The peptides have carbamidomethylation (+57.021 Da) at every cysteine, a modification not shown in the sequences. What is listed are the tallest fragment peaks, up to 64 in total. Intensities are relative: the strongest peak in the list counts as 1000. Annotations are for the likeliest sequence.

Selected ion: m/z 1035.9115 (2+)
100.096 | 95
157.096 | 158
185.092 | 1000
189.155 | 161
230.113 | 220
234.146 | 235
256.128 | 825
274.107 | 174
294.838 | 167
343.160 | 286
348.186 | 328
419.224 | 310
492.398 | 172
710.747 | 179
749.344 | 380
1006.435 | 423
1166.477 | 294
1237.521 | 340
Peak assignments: [(157.096, "a2"), (185.092, "b2"), (230.113, "internal-AAS"), (234.146, "y2"), (256.128, "b3"), (343.160, "b4"), (348.186, "y3"), (419.224, "y4"), (749.344, "y7"), (1006.435, "y10"), (1166.477, "y11"), (1237.521, "y12")]
Top hit: [+42.0106]-AAASSSDSDACGAESNEANSK
Conf.: 0.99
PTMs: acetylation on the N-terminus
Formula: C77H123N25O40S
Calculated mass: 2069.8080 Da
Precursor mass error: +0.2 ppm
Intensity explained: 84%
Observed mass: 2069.808 Da
Order taken from the database: A1-A2, S5-D9, G12-E14, S15-E17, S20-K21

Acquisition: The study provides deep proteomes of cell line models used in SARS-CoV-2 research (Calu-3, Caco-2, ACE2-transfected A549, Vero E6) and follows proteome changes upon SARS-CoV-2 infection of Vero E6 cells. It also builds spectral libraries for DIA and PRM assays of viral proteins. Experimental condition: material: cells. The protease here was trypsin. Tandem mass spectra were obtained on Orbitrap Fusion Lumos.